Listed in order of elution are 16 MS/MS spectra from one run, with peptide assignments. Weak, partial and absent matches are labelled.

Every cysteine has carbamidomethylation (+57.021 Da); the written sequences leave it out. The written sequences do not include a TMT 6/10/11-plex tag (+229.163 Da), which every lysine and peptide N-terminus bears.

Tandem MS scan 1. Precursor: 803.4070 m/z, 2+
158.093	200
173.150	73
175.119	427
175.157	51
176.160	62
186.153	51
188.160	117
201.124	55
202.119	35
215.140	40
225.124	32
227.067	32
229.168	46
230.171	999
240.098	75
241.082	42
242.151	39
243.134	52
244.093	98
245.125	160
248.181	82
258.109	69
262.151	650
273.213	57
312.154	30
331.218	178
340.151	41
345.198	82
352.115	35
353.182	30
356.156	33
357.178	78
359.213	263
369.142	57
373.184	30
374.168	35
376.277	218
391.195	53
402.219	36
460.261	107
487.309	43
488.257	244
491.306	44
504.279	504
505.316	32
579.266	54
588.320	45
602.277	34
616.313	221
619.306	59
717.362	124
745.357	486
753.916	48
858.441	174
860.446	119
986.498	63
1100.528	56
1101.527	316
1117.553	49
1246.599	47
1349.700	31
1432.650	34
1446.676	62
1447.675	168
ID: EEQELY[Phospho]QK at M+1
Confidence: 95%
Modified residues: phosphorylation on Y6 | Molecular formula: C62[13C]8H112N13[15N]2O25P | Explained intensity: 47% | Measured neutral mass: 1604.799 Da (M+1 peak)
Fragment matches: 376.277 is y1 | 860.446 is y4 | 1117.553 is y6 | 1246.599 is y7 | 359.213 is b1 | 488.257 is b2 | 616.313 is b3 | 745.357 is b4 | 858.441 is b5 | 487.309 is y2-17 | 1100.528 is y6-17 | 331.218 is a1 | 460.261 is a2 | 588.320 is a3 | 717.362 is a4 | 753.916 is p-98(2+) | 230.171 is cleaved tag | 1101.527 is y6-17 M+1

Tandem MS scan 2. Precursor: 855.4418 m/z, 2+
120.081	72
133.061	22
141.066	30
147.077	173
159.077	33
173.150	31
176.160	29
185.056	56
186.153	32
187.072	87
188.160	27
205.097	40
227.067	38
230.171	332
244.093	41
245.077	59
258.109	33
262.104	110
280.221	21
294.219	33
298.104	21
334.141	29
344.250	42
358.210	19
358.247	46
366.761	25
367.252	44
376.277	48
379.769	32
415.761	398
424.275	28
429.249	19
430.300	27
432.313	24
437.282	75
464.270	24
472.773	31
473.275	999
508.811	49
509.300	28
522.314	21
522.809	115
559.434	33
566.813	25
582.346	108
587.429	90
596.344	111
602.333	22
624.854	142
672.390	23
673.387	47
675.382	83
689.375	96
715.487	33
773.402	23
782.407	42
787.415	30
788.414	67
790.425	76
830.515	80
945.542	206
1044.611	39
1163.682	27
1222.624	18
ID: KQN[Deamidated]DVFGEADQ
Confidence: 99%
Modified residues: deamidation on N3 | Molecular formula: C68[13C]8H118N16[15N]2O26 | Explained intensity: 38% | Measured neutral mass: 1708.869 Da
Fragment matches: 147.077 is y1 | 262.104 is y2 | 587.429 is b1 | 715.487 is b2 | 830.515 is b3 | 945.542 is b4 | 1044.611 is b5 | 522.809 is b5(2+) | 596.344 is b6(2+) | 624.854 is b7(2+) | 689.375 is b8(2+) | 782.407 is b10(2+) | 244.093 is y2-18 | 245.077 is y2-17 | 773.402 is b10-18(2+) | 559.434 is a1 | 258.109 is GEA internal | 334.141 is FGE internal | 120.081 is F immonium | 230.171 is cleaved tag

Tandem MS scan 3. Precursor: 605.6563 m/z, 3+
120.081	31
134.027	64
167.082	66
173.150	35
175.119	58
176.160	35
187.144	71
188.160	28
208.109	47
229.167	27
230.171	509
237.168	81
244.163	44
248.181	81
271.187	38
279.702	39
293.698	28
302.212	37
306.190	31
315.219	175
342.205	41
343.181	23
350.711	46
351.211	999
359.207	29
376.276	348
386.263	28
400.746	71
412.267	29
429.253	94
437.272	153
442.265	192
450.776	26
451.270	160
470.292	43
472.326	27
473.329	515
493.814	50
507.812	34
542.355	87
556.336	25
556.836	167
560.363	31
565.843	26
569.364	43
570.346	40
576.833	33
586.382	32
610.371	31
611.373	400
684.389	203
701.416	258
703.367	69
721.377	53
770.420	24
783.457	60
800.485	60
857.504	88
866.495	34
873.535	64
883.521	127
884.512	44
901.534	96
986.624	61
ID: RTVDVTICS[Phospho]PK at M+1
Confidence: 85%
Other possibilities: RTVDVT[Phospho]ICSPK at M+1 (5%)
Modified residues: phosphorylation on S9 | Molecular formula: C69[13C]8H135N18[15N]2O25PS | Explained intensity: 62% | Measured neutral mass: 1813.947 Da (M+1 peak)
Fragment matches (first sequence): 376.276 is y1 | 473.329 is y2 | 237.168 is y2(2+) | 244.163 is b2(2+) | 293.698 is b3(2+) | 701.416 is b4 | 351.211 is b4(2+) | 800.485 is b5 | 400.746 is b5(2+) | 901.534 is b6 | 451.270 is b6(2+) | 507.812 is b7(2+) | 542.355 is y3-98 | 470.292 is b2-17 | 569.364 is b3-17 | 684.389 is b4-17 | 342.205 is b4-18(2+) | 783.457 is b5-17 | 883.521 is b6-18 | 884.512 is b6-17 | 442.265 is b6-18(2+) | 873.535 is a6 | 230.171 is cleaved tag

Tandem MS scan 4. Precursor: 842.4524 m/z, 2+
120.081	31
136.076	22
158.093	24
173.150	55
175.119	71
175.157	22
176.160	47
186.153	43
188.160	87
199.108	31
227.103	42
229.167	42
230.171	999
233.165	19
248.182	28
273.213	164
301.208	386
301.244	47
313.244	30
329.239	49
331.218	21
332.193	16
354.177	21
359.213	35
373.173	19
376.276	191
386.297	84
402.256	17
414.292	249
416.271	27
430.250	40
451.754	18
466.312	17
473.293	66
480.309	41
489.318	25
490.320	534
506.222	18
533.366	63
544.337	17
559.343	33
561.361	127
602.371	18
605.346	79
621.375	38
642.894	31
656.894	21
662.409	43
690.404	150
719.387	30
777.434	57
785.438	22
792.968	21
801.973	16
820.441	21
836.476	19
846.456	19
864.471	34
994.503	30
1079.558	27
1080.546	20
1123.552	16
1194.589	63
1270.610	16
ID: ALFESSTNN[Deamidated]NK
Confidence: 99%
Modified residues: deamidation on N9 | Molecular formula: C67[13C]8H120N16[15N]2O25 | Explained intensity: 74% | Measured neutral mass: 1682.890 Da
Fragment matches: 376.276 is y1 | 490.320 is y2 | 605.346 is y3 | 719.387 is y4 | 820.441 is y5 | 994.503 is y7 | 1123.552 is y8 | 1270.610 is y9 | 301.208 is b1 | 414.292 is b2 | 561.361 is b3 | 690.404 is b4 | 777.434 is b5 | 864.471 is b6 | 1079.558 is b8 | 1194.589 is b9 | 473.293 is y2-17 | 846.456 is b6-18 | 273.213 is a1 | 386.297 is a2 | 533.366 is a3 | 662.409 is a4 | 836.476 is a6 | 120.081 is F immonium | 230.171 is cleaved tag

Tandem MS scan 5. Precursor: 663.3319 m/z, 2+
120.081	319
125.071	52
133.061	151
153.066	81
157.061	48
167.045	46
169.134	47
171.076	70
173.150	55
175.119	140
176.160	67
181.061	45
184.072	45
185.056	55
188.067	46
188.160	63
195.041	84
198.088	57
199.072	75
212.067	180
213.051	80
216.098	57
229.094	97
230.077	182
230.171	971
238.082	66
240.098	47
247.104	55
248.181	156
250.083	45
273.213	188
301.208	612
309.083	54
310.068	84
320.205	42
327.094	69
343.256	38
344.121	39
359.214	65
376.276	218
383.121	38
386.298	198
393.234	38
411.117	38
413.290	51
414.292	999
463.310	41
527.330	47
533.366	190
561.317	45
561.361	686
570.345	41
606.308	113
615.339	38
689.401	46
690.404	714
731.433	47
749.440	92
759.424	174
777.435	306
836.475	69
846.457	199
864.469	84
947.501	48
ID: ALFESSTNNN
Confidence: 99%
Modified residues: only the fixed ones | Molecular formula: C53[13C]4H89N14[15N]O21 | Explained intensity: 70% | Measured neutral mass: 1324.649 Da
Fragment matches: 133.061 is y1 | 247.104 is y2 | 301.208 is b1 | 414.292 is b2 | 561.361 is b3 | 690.404 is b4 | 777.435 is b5 | 864.469 is b6 | 229.094 is y2-18 | 230.077 is y2-17 | 344.121 is y3-17 | 759.424 is b5-18 | 846.457 is b6-18 | 947.501 is b7-18 | 273.213 is a1 | 386.298 is a2 | 533.366 is a3 | 749.440 is a5 | 836.475 is a6 | 198.088 is TN-18 internal | 216.098 is TN internal | 120.081 is F immonium | 230.171 is cleaved tag

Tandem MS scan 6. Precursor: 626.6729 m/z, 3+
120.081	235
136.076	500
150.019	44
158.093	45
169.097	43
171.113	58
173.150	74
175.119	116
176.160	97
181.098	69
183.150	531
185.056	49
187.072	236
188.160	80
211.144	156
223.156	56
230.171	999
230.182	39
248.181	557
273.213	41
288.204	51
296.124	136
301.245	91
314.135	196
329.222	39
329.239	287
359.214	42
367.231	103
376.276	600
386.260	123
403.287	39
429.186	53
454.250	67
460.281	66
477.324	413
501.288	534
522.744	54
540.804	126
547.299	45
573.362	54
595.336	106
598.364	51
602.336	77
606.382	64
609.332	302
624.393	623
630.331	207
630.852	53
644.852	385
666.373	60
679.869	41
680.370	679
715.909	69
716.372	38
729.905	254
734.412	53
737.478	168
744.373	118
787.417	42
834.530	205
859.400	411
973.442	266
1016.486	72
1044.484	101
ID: VGDENDNAPIFTK
Confidence: 99%
Modified residues: only the fixed ones | Molecular formula: C77[13C]8H134N18[15N]2O27 | Explained intensity: 55% | Measured neutral mass: 1876.997 Da
Fragment matches: 376.276 is y1 | 477.324 is y2 | 624.393 is y3 | 737.478 is y4 | 834.530 is y5 | 329.239 is b1 | 386.260 is b2 | 501.288 is b3 | 630.331 is b4 | 744.373 is b5 | 859.400 is b6 | 973.442 is b7 | 1044.484 is b8 | 606.382 is y3-18 | 301.245 is a1 | 602.336 is a4 | 1016.486 is a8 | 169.097 is AP internal | 183.150 is PI-28 internal | 211.144 is PI internal | 120.081 is F immonium | 230.171 is cleaved tag

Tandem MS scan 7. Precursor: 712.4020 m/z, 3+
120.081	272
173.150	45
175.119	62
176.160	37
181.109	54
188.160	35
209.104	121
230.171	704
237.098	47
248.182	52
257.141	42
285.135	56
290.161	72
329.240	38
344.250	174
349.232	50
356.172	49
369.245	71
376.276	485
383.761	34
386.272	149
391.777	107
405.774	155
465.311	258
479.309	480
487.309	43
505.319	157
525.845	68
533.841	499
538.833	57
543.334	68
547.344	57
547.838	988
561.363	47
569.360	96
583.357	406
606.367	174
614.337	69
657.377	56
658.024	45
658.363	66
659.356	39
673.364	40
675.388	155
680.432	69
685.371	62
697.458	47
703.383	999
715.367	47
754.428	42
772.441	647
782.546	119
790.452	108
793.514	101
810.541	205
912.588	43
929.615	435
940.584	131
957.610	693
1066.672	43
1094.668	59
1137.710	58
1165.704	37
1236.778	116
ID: RPLTLFHAVPS[Phospho]TEK at M+1
Confidence: 98%
Modified residues: phosphorylation on S11 | Molecular formula: C89[13C]8H159N22[15N]2O27P | Explained intensity: 69% | Measured neutral mass: 2134.184 Da (M+1 peak)
Fragment matches: 376.276 is y1 | 505.319 is y2 | 606.367 is y3 | 386.272 is b1 | 697.458 is b4 | 349.232 is b4(2+) | 810.541 is b5 | 405.774 is b5(2+) | 957.610 is b6 | 479.309 is b6(2+) | 1094.668 is b7 | 547.838 is b7(2+) | 1165.704 is b8 | 583.357 is b8(2+) | 487.309 is y2-18 | 675.388 is y4-98 | 772.441 is y5-98 | 465.311 is b2-18 | 680.432 is b4-17 | 793.514 is b5-17 | 940.584 is b6-17 | 538.833 is b7-18(2+) | 782.546 is a5 | 929.615 is a6 | 1066.672 is a7 | 1137.710 is a8 | 181.109 is HA-28 internal | 209.104 is HA internal | 257.141 is FH-28 internal | 285.135 is FH internal | 356.172 is FHA internal | 120.081 is F immonium | 230.171 is cleaved tag

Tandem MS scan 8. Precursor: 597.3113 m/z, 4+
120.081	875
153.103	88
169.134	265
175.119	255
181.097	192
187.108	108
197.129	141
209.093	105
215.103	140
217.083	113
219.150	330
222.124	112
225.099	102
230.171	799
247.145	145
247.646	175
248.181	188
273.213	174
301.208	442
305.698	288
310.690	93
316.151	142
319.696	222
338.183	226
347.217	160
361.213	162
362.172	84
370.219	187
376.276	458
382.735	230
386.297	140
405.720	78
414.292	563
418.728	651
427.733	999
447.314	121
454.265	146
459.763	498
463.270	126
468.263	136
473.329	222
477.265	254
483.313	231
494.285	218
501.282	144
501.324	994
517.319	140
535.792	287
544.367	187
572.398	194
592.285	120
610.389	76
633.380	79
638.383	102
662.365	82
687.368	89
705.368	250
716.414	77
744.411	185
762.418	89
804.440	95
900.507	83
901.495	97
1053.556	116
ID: AISHTDVFVST[Phospho]PVLDRYR at M+1
Confidence: 70%
Other possibilities: AISHT[Phospho]DVFVSTPVLDRYR at M+1 (25%)
Measured neutral mass: 2385.216 Da (M+1 peak)
Fragment matches (first sequence): 175.119 is y1 | 338.183 is y2 | 494.285 is y3 | 247.646 is y3(2+) | 459.763 is y7(2+) | 301.208 is b1 | 414.292 is b2 | 501.324 is b3 | 638.383 is b4 | 319.696 is b4(2+) | 370.219 is b5(2+) | 427.733 is b6(2+) | 477.265 is b7(2+) | 592.285 is y4-17 | 705.368 is y5-17 | 804.440 is y6-17 | 900.507 is y7-18 | 901.495 is y7-17 | 501.282 is y8-98(2+) | 483.313 is b3-18 | 310.690 is b4-18(2+) | 361.213 is b5-18(2+) | 418.728 is b6-18(2+) | 468.263 is b7-18(2+) | 273.213 is a1 | 386.297 is a2 | 473.329 is a3 | 610.389 is a4 | 169.134 is PV-28 internal | 187.108 is VS internal | 197.129 is PV internal | 215.103 is DV internal | 217.083 is TD internal | 219.150 is VF-28 internal | 225.099 is SH internal | 247.145 is VF internal | 316.151 is TDV internal | 362.172 is DVF internal | 120.081 is F immonium | 230.171 is cleaved tag

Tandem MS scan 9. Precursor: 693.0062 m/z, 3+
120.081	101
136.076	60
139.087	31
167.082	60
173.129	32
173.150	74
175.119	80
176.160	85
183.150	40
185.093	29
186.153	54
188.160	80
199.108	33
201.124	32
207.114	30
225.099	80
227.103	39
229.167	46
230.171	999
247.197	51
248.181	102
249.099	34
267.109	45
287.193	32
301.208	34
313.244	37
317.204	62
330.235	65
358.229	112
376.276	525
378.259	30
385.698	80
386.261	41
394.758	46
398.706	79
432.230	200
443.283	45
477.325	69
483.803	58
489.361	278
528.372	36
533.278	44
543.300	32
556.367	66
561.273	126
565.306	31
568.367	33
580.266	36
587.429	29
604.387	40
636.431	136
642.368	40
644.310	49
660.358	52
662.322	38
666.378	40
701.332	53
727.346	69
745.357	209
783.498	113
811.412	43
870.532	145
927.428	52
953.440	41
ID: SDETT[Phospho]PEHSFFLK at M+1
Confidence: 85%
Modified residues: phosphorylation on T5 | Molecular formula: C85[13C]8H141N18[15N]2O31P | Explained intensity: 54% | Measured neutral mass: 2075.997 Da (M+1 peak)
Fragment matches: 376.276 is y1 | 489.361 is y2 | 636.431 is y3 | 783.498 is y4 | 870.532 is y5 | 317.204 is b1 | 432.230 is b2 | 561.273 is b3 | 662.322 is b4 | 644.310 is b4-18 | 745.357 is b5-98 | 533.278 is a3 | 120.081 is F immonium | 230.171 is cleaved tag

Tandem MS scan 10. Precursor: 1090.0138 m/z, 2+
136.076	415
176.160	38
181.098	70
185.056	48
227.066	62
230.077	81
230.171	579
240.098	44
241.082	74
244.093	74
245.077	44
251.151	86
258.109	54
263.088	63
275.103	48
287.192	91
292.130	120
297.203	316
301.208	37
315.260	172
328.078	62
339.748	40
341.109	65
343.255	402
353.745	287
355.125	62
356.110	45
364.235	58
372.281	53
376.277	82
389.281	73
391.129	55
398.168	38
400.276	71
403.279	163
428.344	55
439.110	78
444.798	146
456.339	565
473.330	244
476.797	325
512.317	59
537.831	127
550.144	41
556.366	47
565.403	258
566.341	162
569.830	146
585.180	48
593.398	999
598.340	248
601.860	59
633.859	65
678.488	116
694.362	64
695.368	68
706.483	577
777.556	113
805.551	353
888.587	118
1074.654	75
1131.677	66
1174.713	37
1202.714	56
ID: ILHLVM[Oxidation]ADGAYQEDNDE at M+1
Confidence: 65%
Other possibilities: ILHLVM[Oxidation]ADGAYQEDN[Deamidated]DE (25%); ILHLVM[Oxidation]ADGAYQ[Deamidated]EDNDE (10%)
Measured neutral mass: 2178.013 Da (M+1 peak)
Fragment matches (first sequence): 263.088 is y2 | 343.255 is b1 | 456.339 is b2 | 593.398 is b3 | 706.483 is b4 | 805.551 is b5 | 569.830 is b8(2+) | 598.340 is b9(2+) | 633.859 is b10(2+) | 245.077 is y2-18 | 888.587 is b6-64 | 1074.654 is b8-64 | 1131.677 is b9-64 | 1202.714 is b10-64 | 315.260 is a1 | 428.344 is a2 | 565.403 is a3 | 678.488 is a4 | 777.556 is a5 | 230.077 is DN internal | 240.098 is QE-18 internal | 244.093 is ADG internal | 251.151 is LH internal | 258.109 is QE internal | 292.130 is YQ internal | 364.235 is LHL internal | 391.129 is M[Oxidation]ADG internal | 136.076 is Y immonium | 230.171 is cleaved tag

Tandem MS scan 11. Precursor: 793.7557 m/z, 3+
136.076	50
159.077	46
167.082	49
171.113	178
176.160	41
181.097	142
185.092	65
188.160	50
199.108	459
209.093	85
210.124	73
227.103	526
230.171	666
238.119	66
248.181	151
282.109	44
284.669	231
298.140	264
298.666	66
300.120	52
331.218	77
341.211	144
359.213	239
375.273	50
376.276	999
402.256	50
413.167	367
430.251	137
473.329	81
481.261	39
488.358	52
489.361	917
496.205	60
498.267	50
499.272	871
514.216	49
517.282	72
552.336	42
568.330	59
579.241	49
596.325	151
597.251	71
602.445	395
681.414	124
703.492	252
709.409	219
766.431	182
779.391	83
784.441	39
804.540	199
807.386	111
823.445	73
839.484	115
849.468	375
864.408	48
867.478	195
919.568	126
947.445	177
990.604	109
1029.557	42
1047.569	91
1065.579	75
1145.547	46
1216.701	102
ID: Q[Deamidated]ASPLGT[Phospho]PTPEADTTLLK
Confidence: 90%
Modified residues: deamidation on Q1 and phosphorylation on T7 | Molecular formula: C96[13C]8H174N21[15N]2O37P | Explained intensity: 77% | Measured neutral mass: 2378.245 Da
Fragment matches: 376.276 is y1 | 489.361 is y2 | 602.445 is y3 | 703.492 is y4 | 804.540 is y5 | 919.568 is y6 | 990.604 is y7 | 1216.701 is y9 | 359.213 is b1 | 430.251 is b2 | 517.282 is b3 | 784.441 is b6 | 499.272 is b3-18 | 596.325 is b4-18 | 709.409 is b5-18 | 766.431 is b6-18 | 867.478 is b7-98 | 947.445 is b7-18 | 1065.579 is b9-98 | 1145.547 is b9-18 | 331.218 is a1 | 402.256 is a2 | 159.077 is AS internal | 167.082 is SP-18 internal | 171.113 is LG internal | 181.097 is PT-18 internal | 185.092 is SP internal | 199.108 is PT internal | 209.093 is PE-18 internal | 227.103 is PE internal | 298.140 is PEA internal | 413.167 is PEAD internal | 514.216 is PEADT internal | 230.171 is cleaved tag

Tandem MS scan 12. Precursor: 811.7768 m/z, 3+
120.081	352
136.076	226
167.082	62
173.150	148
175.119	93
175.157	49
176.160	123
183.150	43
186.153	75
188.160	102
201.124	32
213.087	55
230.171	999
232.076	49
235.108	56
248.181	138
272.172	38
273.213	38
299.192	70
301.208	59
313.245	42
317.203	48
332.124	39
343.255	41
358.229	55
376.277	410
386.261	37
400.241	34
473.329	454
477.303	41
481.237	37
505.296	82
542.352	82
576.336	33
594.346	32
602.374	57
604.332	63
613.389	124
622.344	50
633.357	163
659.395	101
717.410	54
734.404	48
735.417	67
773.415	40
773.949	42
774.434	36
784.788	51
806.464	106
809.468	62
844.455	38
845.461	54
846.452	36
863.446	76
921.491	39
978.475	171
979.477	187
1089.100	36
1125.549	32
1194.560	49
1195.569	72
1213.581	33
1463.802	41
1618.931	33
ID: ST[Phospho]GFIPIKEDFGPEK at M+1
Confidence: 85%
Other possibilities: S[Phospho]TGFIPIKEDFGPEK at M+1 (10%)
Modified residues: phosphorylation on T2 | Molecular formula: C101[13C]12H178N20[15N]3O33P | Explained intensity: 37% | Measured neutral mass: 2432.309 Da (M+1 peak)
Fragment matches (first sequence): 376.277 is y1 | 602.374 is y3 | 659.395 is y4 | 806.464 is y5 | 921.491 is y6 | 809.468 is y10(2+) | 317.203 is b1 | 400.241 is b2-98 | 604.332 is b4-98 | 717.410 is b5-98 | 120.081 is F immonium | 230.171 is cleaved tag

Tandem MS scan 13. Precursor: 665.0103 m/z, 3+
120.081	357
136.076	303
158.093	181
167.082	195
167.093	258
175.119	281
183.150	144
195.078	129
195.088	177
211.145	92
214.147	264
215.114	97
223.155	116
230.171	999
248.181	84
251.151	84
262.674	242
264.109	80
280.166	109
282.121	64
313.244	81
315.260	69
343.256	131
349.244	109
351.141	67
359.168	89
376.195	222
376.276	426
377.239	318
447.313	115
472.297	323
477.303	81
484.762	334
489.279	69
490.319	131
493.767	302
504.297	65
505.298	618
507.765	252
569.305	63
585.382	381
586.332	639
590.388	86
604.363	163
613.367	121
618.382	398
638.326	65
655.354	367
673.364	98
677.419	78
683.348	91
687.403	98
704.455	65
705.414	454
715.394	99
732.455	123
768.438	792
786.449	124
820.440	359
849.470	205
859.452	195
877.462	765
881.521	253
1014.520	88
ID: FQLSNGHLLS[Phospho]PLGSGR at M+1
Confidence: 70%
Other possibilities: FQLS[Phospho]N[Deamidated]GHLLSPLGSGR (20%)
Measured neutral mass: 1992.009 Da (M+1 peak)
Fragment matches (first sequence): 175.119 is y1 | 376.195 is y4 | 489.279 is y5 | 586.332 is y6 | 377.239 is b1 | 505.298 is b2 | 618.382 is b3 | 705.414 is b4 | 158.093 is y1-17 | 215.114 is y2-17 | 359.168 is y4-17 | 569.305 is y6-17 | 655.354 is y7-98 | 768.438 is y8-98 | 881.521 is y9-98 | 687.403 is b4-18 | 859.452 is b6-17 | 349.244 is a1 | 477.303 is a2 | 590.388 is a3 | 677.419 is a4 | 167.093 is GH-28 internal | 183.150 is PL-28 internal | 195.088 is GH internal | 211.145 is PL internal | 223.155 is HL-28 internal | 251.151 is HL internal | 120.081 is F immonium | 230.171 is cleaved tag

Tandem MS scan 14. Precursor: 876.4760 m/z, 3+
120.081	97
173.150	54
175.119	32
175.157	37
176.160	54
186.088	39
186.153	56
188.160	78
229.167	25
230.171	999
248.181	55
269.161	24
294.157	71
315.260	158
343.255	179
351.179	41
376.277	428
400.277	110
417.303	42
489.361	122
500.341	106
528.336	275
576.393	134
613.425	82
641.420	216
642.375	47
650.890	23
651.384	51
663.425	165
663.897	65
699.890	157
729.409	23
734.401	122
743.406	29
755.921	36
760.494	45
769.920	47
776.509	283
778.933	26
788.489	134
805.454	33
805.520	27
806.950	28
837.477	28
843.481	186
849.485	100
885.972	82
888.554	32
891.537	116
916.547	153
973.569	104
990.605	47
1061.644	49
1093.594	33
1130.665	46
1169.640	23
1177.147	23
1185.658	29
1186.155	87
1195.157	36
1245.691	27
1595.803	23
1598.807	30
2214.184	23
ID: LGQLFQGPGRDS[Phospho]AVDLSSLK at M+1
Confidence: 99%
Modified residues: phosphorylation on S12 | Molecular formula: C107[13C]8H191N28[15N]2O37P | Explained intensity: 78% | Measured neutral mass: 2626.406 Da (M+1 peak)
Fragment matches: 376.277 is y1 | 489.361 is y2 | 576.393 is y3 | 663.425 is y4 | 776.509 is y5 | 891.537 is y6 | 990.605 is y7 | 1061.644 is y8 | 343.255 is b1 | 400.277 is b2 | 528.336 is b3 | 641.420 is b4 | 788.489 is b5 | 916.547 is b6 | 973.569 is b7 | 642.375 is b10(2+) | 699.890 is b11(2+) | 1130.665 is y9-98 | 1245.691 is y10-98 | 806.950 is y14-98(2+) | 1093.594 is y19-98(2+) | 734.401 is b12-98(2+) | 769.920 is b13-98(2+) | 315.260 is a1 | 500.341 is a3 | 613.425 is a4 | 760.494 is a5 | 888.554 is a6 | 843.481 is p-98(3+) | 186.088 is GQ internal | 120.081 is F immonium | 230.171 is cleaved tag

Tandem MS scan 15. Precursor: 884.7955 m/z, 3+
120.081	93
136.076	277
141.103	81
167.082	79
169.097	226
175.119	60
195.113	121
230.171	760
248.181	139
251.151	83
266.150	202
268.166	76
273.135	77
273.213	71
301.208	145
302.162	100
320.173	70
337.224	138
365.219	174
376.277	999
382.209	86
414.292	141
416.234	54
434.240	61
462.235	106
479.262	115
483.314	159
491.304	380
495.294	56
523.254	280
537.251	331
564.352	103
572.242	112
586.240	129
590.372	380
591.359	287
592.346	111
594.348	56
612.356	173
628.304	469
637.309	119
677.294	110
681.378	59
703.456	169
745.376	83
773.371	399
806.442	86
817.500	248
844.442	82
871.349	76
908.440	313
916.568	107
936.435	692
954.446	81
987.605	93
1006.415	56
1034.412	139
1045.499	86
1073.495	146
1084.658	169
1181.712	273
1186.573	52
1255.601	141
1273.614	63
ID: ALS[Phospho]ECYHLSVPPAVNLVDK at M+2
Confidence: 70%
Other possibilities: ALSECYHLS[Phospho]VPPAVNLVDK at M+2 (20%); ALSECY[Phospho]HLSVPPAVNLVDK at M+2 (10%)
Measured neutral mass: 2651.365 Da (M+2 peak)
Fragment matches (first sequence): 376.277 is y1 | 491.304 is y2 | 590.372 is y3 | 703.456 is y4 | 817.500 is y5 | 916.568 is y6 | 987.605 is y7 | 1084.658 is y8 | 1181.712 is y9 | 591.359 is y9(2+) | 301.208 is b1 | 414.292 is b2 | 483.314 is b3-98 | 612.356 is b4-98 | 908.440 is b14-18(2+) | 273.213 is a1 | 266.150 is PPA internal | 268.166 is PAV internal | 365.219 is VPPA internal | 382.209 is PAVN internal | 479.262 is PPAVN internal | 495.294 is PAVNL internal | 592.346 is PPAVNL internal | 136.076 is Y immonium | 230.171 is cleaved tag

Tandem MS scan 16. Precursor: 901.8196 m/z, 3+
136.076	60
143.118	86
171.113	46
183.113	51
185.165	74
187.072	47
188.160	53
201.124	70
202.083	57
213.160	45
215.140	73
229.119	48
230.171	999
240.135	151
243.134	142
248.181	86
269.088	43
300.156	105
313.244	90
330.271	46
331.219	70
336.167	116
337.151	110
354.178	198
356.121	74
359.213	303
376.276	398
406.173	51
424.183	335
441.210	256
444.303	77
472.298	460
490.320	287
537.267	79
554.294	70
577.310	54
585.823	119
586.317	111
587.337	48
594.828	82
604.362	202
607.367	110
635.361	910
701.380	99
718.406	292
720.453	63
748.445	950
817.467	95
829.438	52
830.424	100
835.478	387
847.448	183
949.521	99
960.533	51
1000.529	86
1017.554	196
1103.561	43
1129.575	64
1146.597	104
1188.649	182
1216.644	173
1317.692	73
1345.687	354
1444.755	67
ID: ELYLSNN[Ammonia-loss]GIEVIEGLENNNK
Confidence: 50%
Measured neutral mass: 2702.437 Da
Fragment matches: 376.276 is y1 | 490.320 is y2 | 604.362 is y3 | 718.406 is y4 | 847.448 is y5 | 960.533 is y6 | 1017.554 is y7 | 1146.597 is y8 | 359.213 is b1 | 472.298 is b2 | 635.361 is b3 | 748.445 is b4 | 835.478 is b5 | 949.521 is b6 | 1103.561 is b8 | 1216.644 is b9 | 1345.687 is b10 | 1444.755 is b11 | 587.337 is y3-17 | 701.380 is y4-17 | 830.424 is y5-17 | 1000.529 is y7-17 | 1129.575 is y8-17 | 817.467 is b5-18 | 331.219 is a1 | 444.303 is a2 | 607.367 is a3 | 720.453 is a4 | 1188.649 is a9 | 1317.692 is a10 | 143.118 is GI-28 internal | 171.113 is GI internal | 183.113 is LS-18 internal | 185.165 is VI-28 internal | 187.072 is EG internal | 201.124 is LS internal | 202.083 is SN internal | 213.160 is VI internal | 215.140 is IE-28 internal | 229.119 is EV internal | 243.134 is IE internal | 269.088 is NN[Ammonia-loss]G internal | 300.156 is GIE internal | 356.121 is SNN[Ammonia-loss]G internal | 136.076 is Y immonium | 230.171 is cleaved tag

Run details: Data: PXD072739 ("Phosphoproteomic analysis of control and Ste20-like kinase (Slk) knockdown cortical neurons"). Taxonomy: Mus musculus. The study asks which phosphorylation sites in mouse cortical neurons depend on the kinase SLK. Cultured neurons were transduced with control or shRNA against Slk lentivirus (5 replicates each), TMT10plex-labelled, combined, phospho-enriched and fractionated, so each run holds all conditions mixed. Experimental condition: material: cultured cortical neurons; time: 14-15 days in vitro; medium: Basal Medium Eagle with B-27, FBS, glucose, L-glutamine; extract: phosphopeptide enrichment; mixed conditions: control vector (channels 126-128C) and Slk knockdown shRNA (channels 129N-131). The digesting enzyme was trypsin. MS2 spectra: HCD, acquired on Q Exactive.